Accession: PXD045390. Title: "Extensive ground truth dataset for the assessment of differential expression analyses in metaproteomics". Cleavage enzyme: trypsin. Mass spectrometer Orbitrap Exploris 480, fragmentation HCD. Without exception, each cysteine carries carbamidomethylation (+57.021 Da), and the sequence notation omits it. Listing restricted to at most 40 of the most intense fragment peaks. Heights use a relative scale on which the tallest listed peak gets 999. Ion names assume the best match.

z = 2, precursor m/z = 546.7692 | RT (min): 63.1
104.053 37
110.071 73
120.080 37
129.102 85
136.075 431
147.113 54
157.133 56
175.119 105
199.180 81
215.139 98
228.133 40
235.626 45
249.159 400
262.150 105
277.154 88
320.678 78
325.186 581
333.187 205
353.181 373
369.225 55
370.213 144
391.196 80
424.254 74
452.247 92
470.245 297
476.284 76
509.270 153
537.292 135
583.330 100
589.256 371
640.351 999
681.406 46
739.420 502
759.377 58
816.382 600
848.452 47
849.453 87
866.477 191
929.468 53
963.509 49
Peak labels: Y immonium at 136.075 | y1 at 175.119 | internal LGG at 228.133 | a2 at 249.159 | y2 at 262.150 | b2 at 277.154 | internal GGIP at 325.186 | b4 at 391.196 | y5 at 589.256 | y8 at 816.382 | y9 at 929.468
Possible identities:
  YLGGIPDDSR - 0.99
Modified residues: none
Molecular formula: C47H73N13O17
Explained intensity: 40%
Cleavages seen: 6 of 9
Precursor neutral mass: 1091.524 Da
Order not shown by the fragments: P6-D8